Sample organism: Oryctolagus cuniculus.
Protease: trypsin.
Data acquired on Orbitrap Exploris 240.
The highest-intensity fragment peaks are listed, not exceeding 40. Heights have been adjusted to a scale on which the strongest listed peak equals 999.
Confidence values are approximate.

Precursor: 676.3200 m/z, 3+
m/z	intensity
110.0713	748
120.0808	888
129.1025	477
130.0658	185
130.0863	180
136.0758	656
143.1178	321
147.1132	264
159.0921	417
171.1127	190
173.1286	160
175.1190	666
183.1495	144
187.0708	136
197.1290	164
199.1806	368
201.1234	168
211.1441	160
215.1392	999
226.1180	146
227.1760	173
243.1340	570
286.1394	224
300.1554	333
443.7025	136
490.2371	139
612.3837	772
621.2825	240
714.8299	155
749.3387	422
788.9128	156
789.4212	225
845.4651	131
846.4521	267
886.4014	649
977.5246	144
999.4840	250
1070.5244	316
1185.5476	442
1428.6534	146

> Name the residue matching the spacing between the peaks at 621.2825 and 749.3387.
Measured gap 128.0562 versus residue mass 128.0586: a match to glutamine (Q).

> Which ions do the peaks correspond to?
175.1190 -> y1 +R, 490.2371 -> y3 +WE, 621.2825 -> y4 +M, 749.3387 -> y5 +Q, 886.4014 -> y6 +H, 443.7025 -> y6^2, 999.4840 -> y7 +L, 1070.5244 -> y8 +A, 1185.5476 -> y9 +D, 1428.6534 -> y11 +GW, 714.8299 -> y11^2, 243.1340 -> b2 +LE, 300.1554 -> b3 +G, 215.1392 -> a2, 143.1178 -> internal GL-28, 171.1127 -> internal GL, 187.0708 -> internal EG, 286.1394 -> internal GLD, 110.0713 -> immonium H, 159.0921 -> immonium W

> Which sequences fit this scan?
LEGLDAGWDALHQMWER (almost certain)

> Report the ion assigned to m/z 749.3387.
Assignment for m/z 749.3387: y5, i.e. the last 5 residues (QMWER), charge 1+.

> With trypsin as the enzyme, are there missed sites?
Missed cleavages: none.